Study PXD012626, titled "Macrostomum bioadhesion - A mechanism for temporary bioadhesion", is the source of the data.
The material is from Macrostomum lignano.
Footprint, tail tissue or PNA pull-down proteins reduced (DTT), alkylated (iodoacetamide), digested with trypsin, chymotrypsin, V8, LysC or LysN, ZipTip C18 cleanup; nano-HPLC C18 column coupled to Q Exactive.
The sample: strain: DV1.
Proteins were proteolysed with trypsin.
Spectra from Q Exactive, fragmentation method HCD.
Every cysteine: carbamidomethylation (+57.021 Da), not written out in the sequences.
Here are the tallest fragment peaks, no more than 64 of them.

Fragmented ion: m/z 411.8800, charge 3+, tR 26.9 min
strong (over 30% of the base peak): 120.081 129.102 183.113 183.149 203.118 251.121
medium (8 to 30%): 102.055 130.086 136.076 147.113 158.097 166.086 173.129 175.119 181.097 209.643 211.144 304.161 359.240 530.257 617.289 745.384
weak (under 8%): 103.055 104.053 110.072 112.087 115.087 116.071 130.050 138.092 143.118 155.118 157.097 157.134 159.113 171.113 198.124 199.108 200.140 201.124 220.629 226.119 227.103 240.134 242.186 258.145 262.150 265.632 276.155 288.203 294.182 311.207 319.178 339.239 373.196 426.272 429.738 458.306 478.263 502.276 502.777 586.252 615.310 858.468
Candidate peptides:
1) FMPLKSPEER, firm
Modifications: none; Chemical formula: C55H88N14O16S; Intensity explained: 34%; Neutral mass: 1232.618 Da; Stretches of unproven order: F1-M2, P7-E8
Identified fragments: E immonium (102.06); M immonium (104.05); R-NH3 immonium (112.09); F immonium (120.08); y1 (175.12); a2 (251.12); y4++ (265.63); y2 (304.16); y8+++ (319.18); PLK internal (339.24); y6++ (373.20); PLKS internal (426.27); y7++ (429.74); y8++ (478.26); y4 (530.26); y5 (617.29); y6 (745.38); y7 (858.47)